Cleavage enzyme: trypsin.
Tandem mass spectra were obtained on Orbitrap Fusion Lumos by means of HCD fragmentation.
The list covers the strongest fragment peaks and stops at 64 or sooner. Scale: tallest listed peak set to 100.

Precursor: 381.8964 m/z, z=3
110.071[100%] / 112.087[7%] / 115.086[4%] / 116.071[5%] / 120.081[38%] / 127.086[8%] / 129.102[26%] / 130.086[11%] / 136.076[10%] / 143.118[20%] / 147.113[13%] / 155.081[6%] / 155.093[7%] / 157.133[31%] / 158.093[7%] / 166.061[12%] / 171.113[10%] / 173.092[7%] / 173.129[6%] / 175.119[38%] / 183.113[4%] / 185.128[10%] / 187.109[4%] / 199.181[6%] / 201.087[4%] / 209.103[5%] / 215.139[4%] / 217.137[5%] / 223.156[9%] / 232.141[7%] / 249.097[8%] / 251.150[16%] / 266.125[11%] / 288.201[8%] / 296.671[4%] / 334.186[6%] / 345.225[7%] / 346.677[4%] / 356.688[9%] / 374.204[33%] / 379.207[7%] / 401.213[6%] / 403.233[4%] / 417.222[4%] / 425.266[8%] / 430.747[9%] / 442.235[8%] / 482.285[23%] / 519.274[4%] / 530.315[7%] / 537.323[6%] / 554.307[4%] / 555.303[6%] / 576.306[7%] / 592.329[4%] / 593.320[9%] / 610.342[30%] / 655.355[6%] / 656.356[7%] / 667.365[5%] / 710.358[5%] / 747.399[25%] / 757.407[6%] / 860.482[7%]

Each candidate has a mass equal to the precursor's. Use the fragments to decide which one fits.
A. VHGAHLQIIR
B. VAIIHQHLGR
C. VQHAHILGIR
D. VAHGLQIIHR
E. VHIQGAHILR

It's B: VAIIHQHLGR. b and y ions with a match: 2 for A, 10 for B, 3 for C, 3 for D and 2 for E.

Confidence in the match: very high
Peak labels:
  175.119 y(1) +R
  232.141 y(2) +G
  345.225 y(3) +L
  482.285 y(4) +H
  610.342 y(5) +Q
  747.399 y(6) +H
  374.204 y(6)^2
  860.482 y(7) +I
  430.747 y(7)^2
  171.113 b(2) +VA
  158.093 y(1)-NH3
  593.320 y(5)-NH3
  143.118 a(2)
  157.133 int(AI-CO)
  185.128 int(AI)
  223.156 int(IH-CO)
  251.150 int(IH)
  266.125 int(HQ)
  379.207 int(IHQ)
  110.071 imm H
  112.087 imm R-NH3